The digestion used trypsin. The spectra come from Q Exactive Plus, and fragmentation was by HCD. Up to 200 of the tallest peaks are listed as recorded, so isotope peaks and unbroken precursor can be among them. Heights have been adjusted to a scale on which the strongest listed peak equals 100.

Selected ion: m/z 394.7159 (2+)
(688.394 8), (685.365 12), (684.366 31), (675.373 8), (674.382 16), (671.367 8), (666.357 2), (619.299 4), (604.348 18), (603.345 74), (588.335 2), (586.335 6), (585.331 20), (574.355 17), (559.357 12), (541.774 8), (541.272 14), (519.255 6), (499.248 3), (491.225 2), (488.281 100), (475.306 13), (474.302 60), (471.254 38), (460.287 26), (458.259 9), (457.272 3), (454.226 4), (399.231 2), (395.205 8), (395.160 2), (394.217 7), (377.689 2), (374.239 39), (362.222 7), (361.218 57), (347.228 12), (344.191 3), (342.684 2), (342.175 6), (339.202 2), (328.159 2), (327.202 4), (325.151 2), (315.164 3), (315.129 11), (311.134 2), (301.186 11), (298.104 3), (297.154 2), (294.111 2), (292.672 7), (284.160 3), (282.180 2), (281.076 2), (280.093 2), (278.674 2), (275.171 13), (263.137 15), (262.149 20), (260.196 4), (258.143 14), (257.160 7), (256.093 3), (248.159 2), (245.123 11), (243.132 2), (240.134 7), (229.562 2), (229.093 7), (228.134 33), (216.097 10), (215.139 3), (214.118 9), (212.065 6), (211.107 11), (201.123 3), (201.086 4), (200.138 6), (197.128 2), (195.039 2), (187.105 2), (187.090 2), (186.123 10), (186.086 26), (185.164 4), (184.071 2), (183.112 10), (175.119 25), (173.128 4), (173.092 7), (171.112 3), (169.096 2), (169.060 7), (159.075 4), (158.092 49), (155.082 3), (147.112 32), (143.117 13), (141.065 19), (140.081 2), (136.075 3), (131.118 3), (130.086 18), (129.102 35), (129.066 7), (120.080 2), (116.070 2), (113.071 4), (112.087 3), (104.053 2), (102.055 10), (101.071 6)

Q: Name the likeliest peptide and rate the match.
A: NAEIVSR - 99%

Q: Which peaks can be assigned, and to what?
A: 175.12 is y1 +R; 262.15 is y2 +S; 361.22 is y3 +V; 474.30 is y4 +I; 603.35 is y5 +E; 674.38 is y6 +A; 186.09 is b2 +NA; 315.13 is b3 +E; 245.12 is y2-NH3; 344.19 is y3-NH3; 457.27 is y4-NH3; 585.33 is y5-H2O; 169.06 is b2-NH3; 298.10 is b3-NH3; 158.09 is a2; 102.06 is E immonium; 112.09 is R-NH3 immonium; 187.09 is b2 13C; 362.22 is y3 13C; 475.31 is y4 13C; 586.34 is y5-H2O 13C; 604.35 is y5 13C

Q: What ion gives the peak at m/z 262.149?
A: At m/z 262.149: y2, corresponding to the last 2 residues (SR), charge 1+.

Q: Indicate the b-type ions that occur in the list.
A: b2 and b3.

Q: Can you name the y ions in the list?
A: y1, y2, y3, y4, y5 and y6.